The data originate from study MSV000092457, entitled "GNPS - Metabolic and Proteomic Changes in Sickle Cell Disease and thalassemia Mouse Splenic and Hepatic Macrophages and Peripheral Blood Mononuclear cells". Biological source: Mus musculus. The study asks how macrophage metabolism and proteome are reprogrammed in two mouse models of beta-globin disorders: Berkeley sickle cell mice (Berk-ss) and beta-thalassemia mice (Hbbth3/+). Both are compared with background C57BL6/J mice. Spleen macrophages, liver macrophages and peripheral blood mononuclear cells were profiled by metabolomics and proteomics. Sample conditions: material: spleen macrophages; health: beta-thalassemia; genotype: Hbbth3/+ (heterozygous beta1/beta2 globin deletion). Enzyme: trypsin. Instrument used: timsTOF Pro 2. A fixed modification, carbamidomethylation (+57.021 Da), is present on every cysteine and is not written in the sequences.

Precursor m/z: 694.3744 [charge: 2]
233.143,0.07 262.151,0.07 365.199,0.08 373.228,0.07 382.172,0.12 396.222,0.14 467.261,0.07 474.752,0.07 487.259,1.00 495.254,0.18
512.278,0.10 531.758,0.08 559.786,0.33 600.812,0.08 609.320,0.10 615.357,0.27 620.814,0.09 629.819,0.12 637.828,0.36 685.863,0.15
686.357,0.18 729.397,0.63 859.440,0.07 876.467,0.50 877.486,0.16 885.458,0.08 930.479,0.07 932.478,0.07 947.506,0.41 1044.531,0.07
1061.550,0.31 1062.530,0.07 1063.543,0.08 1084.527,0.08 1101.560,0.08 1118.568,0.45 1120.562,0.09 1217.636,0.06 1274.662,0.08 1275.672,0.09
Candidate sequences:
1. IGVGNAFNKPQSR (confidence 0.99)
Modified residues: none; Formula: C60H98N20O18; Precursor error: -1.8 ppm; Observed mass: 1386.734 Da; Peptide ends: one end was not made by the enzyme; Stretches of unproven order: P10-Q11, S12-R13
Explained peaks: [(262.15, "y2"), (365.20, "y6++"), (487.26, "y4"), (495.25, "b6-NH3"), (512.28, "b6"), (559.79, "y10++"), (600.81, "y11-NH3++"), (609.32, "y11++"), (615.36, "y5"), (637.83, "y12++"), (685.86, "precursor-NH3++"), (729.40, "y6"), (859.44, "y7-NH3"), (876.47, "y7"), (930.48, "y8-NH3"), (947.51, "y8"), (1044.53, "y9-NH3"), (1061.55, "y9"), (1101.56, "y10-NH3"), (1118.57, "y10"), (1217.64, "y11"), (1274.66, "y12"), (1275.67, "y12 iso1")]